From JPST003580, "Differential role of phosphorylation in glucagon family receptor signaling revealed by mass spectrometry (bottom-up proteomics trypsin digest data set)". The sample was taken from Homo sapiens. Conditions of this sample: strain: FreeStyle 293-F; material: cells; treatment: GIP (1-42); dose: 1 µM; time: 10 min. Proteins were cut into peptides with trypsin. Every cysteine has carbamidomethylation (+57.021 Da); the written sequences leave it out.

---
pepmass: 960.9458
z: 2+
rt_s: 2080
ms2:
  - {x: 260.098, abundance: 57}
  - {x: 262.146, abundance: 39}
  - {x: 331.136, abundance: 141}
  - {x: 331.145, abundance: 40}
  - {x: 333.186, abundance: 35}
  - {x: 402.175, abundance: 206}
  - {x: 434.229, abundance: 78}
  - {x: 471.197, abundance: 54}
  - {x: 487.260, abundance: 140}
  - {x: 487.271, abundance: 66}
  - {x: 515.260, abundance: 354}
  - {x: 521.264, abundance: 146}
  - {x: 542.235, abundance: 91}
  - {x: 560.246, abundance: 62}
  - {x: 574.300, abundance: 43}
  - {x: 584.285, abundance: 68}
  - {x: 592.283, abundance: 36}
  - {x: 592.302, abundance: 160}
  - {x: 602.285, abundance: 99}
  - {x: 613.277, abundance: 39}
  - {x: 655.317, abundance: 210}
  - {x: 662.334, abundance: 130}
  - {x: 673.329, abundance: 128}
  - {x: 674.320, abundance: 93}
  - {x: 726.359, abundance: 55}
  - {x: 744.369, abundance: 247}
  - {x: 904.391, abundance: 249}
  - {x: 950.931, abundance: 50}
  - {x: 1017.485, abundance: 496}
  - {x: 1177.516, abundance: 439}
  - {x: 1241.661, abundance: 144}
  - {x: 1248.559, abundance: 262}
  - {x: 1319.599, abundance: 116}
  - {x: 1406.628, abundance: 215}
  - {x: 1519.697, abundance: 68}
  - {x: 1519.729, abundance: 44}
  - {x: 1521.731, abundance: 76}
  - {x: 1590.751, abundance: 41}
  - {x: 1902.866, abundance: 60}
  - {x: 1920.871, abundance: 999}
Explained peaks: [(1920.871, "p"), (1017.485, "y(10)"), (1177.516, "y(11)"), (515.260, "b(5)"), (1248.559, "y(12)"), (904.391, "b(9)"), (744.369, "b(8)"), (1406.628, "y(14)"), (655.317, "b(7)-H2O"), (402.175, "b(4)"), (592.302, "y(6)"), (521.264, "y(5)"), (673.329, "b(7)"), (1319.599, "y(13)"), (602.285, "b(6)"), (434.229, "y(4)"), (584.285, "b(6)-H2O"), (726.359, "b(8)-H2O"), (1519.729, "y(15)"), (574.300, "y(6)-H2O"), (1590.751, "y(16)"), (331.145, "b(3)"), (262.146, "y(2)"), (333.186, "y(3)")]
Plausible peptides:
- CVAALSAACPQEAASTASR, almost certain
Modified residues: only the fixed ones
Formula: C76H129N25O29S2
Calculated mass: 1919.8829 Da
Mass error: -3.1 ppm
Matched intensity: 78%
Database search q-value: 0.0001
Measured neutral mass: 1919.877 Da
Residues whose order the peaks leave open: C1-A3, P10-A13, S18-R19